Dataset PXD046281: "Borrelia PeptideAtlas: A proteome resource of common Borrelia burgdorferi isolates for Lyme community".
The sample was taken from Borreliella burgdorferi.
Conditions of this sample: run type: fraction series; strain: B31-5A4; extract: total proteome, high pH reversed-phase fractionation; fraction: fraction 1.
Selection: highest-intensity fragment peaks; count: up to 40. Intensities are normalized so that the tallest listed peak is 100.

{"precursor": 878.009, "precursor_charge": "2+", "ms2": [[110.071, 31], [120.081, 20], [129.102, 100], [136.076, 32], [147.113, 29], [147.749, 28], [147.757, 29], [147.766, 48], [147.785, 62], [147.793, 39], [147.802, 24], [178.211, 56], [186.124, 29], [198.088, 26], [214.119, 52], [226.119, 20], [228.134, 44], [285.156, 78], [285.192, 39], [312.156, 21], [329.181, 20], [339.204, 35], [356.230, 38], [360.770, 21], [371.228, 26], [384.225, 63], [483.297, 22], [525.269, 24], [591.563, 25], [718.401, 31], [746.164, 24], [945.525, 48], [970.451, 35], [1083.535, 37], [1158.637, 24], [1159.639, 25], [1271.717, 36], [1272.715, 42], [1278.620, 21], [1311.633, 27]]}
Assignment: unknown